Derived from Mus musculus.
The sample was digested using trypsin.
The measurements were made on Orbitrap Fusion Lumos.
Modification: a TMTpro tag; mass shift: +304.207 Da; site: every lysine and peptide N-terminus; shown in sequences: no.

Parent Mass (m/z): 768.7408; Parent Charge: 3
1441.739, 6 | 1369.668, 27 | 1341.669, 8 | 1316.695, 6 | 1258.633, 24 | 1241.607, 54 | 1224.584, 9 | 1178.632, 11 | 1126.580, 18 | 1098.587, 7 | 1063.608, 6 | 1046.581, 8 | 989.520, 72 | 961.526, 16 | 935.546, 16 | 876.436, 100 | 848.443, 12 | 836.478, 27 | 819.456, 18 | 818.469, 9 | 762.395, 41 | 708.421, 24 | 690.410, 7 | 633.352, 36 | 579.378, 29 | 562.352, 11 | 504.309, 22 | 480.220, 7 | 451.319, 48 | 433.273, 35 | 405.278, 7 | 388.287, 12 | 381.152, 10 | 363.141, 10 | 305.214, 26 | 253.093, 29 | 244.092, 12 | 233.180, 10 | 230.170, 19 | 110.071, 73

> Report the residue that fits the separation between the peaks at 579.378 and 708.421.
The spacing of 129.043 matches glutamate (E), whose residue mass is 129.043.

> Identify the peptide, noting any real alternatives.
* QAEENLHDQVQEQK (99%)

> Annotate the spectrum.
y_1 = 451.319, y_2 = 579.378, y_3 = 708.421, y_4 = 836.478, y_5 = 935.546, y_6 = 1063.608, y_7 = 1178.632, b_1 = 433.273, b_2 = 504.309, b_3 = 633.352, b_4 = 762.395, b_5 = 876.436, b_6 = 989.520, b_7 = 1126.580, b_8 = 1241.607, b_9 = 1369.668, y_2-NH3 = 562.352, y_3-H2O = 690.410, y_4-H2O = 818.469, y_4-NH3 = 819.456, y_6-NH3 = 1046.581, b_8-NH3 = 1224.584, a_1 = 405.278, a_5 = 848.443, a_6 = 961.526, a_7 = 1098.587, a_9 = 1341.669, int(EN) = 244.092, int(HD) = 253.093, int(HDQ) = 381.152, int(NLHD) = 480.220, H immonium = 110.071, intact tag = 305.214

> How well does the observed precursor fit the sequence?
That is an error of +0.1 ppm, since the calculated m/z is 768.7407.